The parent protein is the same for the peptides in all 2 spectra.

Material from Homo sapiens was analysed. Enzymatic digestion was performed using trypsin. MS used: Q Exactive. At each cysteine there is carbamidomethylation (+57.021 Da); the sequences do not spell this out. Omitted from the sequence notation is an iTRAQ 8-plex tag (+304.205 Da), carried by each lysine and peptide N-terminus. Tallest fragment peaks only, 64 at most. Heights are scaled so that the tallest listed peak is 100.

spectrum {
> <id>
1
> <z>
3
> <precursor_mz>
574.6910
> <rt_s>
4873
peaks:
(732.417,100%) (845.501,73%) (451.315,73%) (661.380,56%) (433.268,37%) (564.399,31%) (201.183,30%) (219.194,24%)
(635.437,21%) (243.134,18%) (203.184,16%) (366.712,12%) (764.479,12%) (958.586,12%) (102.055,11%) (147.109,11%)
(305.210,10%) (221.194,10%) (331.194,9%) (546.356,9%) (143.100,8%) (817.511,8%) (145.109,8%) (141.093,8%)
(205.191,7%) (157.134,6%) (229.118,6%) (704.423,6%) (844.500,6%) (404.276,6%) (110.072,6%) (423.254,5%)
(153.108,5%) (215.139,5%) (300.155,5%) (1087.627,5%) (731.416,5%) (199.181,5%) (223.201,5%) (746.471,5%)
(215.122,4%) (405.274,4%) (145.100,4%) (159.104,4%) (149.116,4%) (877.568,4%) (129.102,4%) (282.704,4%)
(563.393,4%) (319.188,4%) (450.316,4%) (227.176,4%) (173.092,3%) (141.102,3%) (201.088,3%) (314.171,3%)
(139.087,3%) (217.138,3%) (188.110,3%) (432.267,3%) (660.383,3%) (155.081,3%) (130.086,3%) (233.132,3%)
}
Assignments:
mz,ion
451.315,y1
564.399,y2
282.704,y2++
635.437,y3
764.479,y4
877.568,y5
433.268,b1
546.356,b2
661.380,b3
732.417,b4
845.501,b5
958.586,b6
1087.627,b7
746.471,y4-H2O
405.274,a1
704.423,a4
817.511,a5
173.092,internal EA-CO
199.181,internal LL-CO
201.088,internal EA
215.139,internal LE-CO
227.176,internal LL
229.118,internal LD
243.134,internal LE
300.155,internal LDA
314.171,internal LEA
102.055,Imm-E
305.210,intact tag
Assignment: QLDALLEALK
Confidence in the match: secure, 99%

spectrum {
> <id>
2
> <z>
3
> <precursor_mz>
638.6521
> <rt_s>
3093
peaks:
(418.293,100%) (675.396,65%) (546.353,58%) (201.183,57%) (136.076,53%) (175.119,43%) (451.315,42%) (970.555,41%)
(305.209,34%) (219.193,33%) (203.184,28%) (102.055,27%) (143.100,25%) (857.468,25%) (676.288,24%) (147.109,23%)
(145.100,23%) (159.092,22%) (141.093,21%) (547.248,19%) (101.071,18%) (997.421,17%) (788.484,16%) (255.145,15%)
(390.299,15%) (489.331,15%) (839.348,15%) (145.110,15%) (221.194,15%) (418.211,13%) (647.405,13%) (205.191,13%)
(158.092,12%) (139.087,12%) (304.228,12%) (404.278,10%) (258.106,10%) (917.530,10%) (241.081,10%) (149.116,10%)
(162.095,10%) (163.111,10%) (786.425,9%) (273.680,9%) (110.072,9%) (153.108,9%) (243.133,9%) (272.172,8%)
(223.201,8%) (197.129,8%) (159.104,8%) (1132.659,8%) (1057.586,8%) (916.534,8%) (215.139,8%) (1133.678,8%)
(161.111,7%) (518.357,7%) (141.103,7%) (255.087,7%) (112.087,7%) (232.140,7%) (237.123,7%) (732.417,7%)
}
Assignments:
mz,ion
175.119,y1
418.211,y3
547.248,y4
676.288,y5
839.348,y6
997.421,y8
418.293,b1
546.353,b2
675.396,b3
788.484,b4
917.530,b5
158.092,y1-NH3
1057.586,b7-H2O
390.299,a1
518.357,a2
647.405,a3
215.139,internal EL-CO
243.133,internal EL
258.106,internal QE
101.071,Imm-Q
102.055,Imm-E
112.087,Imm-R-NH3
136.076,Imm-Y
Assignment: LQELEGTYEENER
Confidence in the match: secure, 99%

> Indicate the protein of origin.
Laminin subunit beta-2 (LAMB2, P55268).